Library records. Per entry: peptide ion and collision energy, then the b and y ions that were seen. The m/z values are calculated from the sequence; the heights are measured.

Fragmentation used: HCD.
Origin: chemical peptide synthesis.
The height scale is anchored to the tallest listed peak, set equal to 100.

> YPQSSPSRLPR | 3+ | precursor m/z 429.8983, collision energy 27
261.123: 5 (b2)
363.224: 5 (y6^2)
406.741: 5 (y7^2)
450.257: 49 (y8^2)
514.286: 91 (y9^2)
562.812: 100 (y10^2)

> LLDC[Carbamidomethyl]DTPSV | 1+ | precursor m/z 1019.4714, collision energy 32
205.118: 13 (y2)
227.175: 22 (b2)
302.171: 100 (y3)
342.202: 32 (b3)
403.219: 24 (y4)
502.233: 10 (b4)
617.260: 19 (b5)
678.276: 1 (y6)
718.308: 22 (b6)
815.360: 2 (b7)
902.392: 2 (b8)

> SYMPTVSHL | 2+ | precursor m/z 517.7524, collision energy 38
132.102: 4 (y1)
251.103: 94 (b2)
269.161: 100 (y2)
327.184: 27 (y6^2)
356.193: 81 (y3)
455.261: 28 (y4)
556.309: 36 (y5)
653.362: 69 (y6)
784.402: 10 (y7)

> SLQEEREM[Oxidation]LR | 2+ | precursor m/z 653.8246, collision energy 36
175.119: 100 (y1)
201.123: 40 (b2)
288.203: 25 (y2)
329.182: 15 (b3)
360.695: 12 (y5^2)
425.216: 18 (y6^2)
435.238: 8 (y3)
458.225: 10 (b4)
564.281: 10 (y4)
743.368: 15 (b6)
872.411: 27 (b7)
1019.446: 4 (b8)
1132.530: 4 (b9)

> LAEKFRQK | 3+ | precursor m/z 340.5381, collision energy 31
147.113: 7 (y1)
185.128: 10 (b2)
275.171: 2 (y2)
289.674: 9 (y4^2)
353.722: 47 (y5^2)
418.243: 29 (y6^2)
431.272: 20 (y3)
453.761: 99 (y7^2)
578.341: 100 (y4)
706.436: 56 (y5)
835.478: 9 (y6)

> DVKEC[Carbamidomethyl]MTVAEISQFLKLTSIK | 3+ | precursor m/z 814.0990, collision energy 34
147.113: 100 (y1)
215.103: 23 (b2)
260.197: 34 (y2)
343.198: 10 (b3)
347.229: 23 (y3)
432.683: 15 (b7^2)
448.277: 33 (y4)
472.240: 45 (b4)
475.308: 18 (y8^2)
517.736: 11 (b9^2)
561.361: 36 (y5)
582.257: 19 (b10^2)
582.853: 23 (y10^2)
632.271: 21 (b5)
639.395: 20 (y11^2)
689.456: 49 (y6)
739.435: 19 (y13^2)
763.311: 15 (b6)
802.540: 45 (y7)
839.493: 21 (y15^2)
864.359: 11 (b7)
949.608: 50 (y8)
963.427: 23 (b8)
985.029: 20 (y17^2)
1049.550: 23 (y18^2)
1077.667: 21 (y9)
1113.597: 12 (y19^2)
1163.507: 34 (b10)
1164.699: 62 (y10)
1277.783: 23 (y11)
1406.825: 18 (y12)

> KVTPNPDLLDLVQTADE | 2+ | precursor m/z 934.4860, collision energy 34
148.060: 25 (y1)
228.171: 8 (b2)
263.087: 100 (y2)
329.218: 35 (b3)
334.124: 15 (y3)
426.271: 1 (b4)
433.243: 7 (b8^2)
435.172: 27 (y4)
489.785: 6 (b9^2)
540.314: 29 (b5)
547.298: 27 (b10^2)
563.231: 22 (y5)
603.840: 24 (b11^2)
637.367: 2 (b6)
653.374: 11 (b12^2)
717.404: 3 (b13^2)
752.394: 16 (b7)
767.927: 5 (b14^2)
865.478: 20 (b8)
978.562: 16 (b9)
1093.589: 53 (b10)
1206.673: 43 (b11)
1305.741: 36 (b12)
1433.800: 6 (b13)